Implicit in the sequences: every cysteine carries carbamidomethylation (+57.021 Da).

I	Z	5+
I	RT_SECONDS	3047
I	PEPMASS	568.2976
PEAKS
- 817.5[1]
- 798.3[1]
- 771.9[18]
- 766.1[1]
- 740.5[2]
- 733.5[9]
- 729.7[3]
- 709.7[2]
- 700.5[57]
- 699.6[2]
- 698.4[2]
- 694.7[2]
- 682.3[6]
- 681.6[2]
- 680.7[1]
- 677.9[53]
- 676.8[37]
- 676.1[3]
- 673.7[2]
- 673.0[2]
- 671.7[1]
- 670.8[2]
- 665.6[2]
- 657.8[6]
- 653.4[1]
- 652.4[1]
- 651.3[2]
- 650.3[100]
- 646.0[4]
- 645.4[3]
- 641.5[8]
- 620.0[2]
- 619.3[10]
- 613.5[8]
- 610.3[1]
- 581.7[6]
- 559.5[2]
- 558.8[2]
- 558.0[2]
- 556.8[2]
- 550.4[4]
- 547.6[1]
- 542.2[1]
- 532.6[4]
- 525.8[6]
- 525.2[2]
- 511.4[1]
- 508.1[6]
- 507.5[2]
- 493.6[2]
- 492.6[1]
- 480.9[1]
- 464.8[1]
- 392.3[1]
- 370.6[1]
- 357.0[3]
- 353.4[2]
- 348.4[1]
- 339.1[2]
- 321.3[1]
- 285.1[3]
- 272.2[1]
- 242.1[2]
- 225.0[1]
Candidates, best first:
#1 LQFHDVAGDIFHQQCKRNE[Methyl]LVIR (prob. 50%)
#2 LQFHDVAGDIFHQQCK[Methyl]RNELVIR (prob. 15%)
#3 LQFHDVAGDIFHQQCKR[Methyl]NELVIR (prob. 15%)
The doubt is over which residue is modified.
Fragment annotation (first sequence):
y17+++	700.5
y16+++	676.8
y19+++	771.9
y14+++	619.3
y18+++	733.5
b5+	641.5
y11++	729.7

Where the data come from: Species: Homo sapiens. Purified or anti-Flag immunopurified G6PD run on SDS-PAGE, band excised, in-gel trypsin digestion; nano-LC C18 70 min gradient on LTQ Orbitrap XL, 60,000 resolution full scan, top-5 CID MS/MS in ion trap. Sample details: genotype: G6PD site-specific acetyl-lysine K408; extract: in-gel trypsin digest of G6PD band. The digesting enzyme was trypsin. Fragmentation: CID. Fragment masses are of low resolution, good to about 0.5 m/z.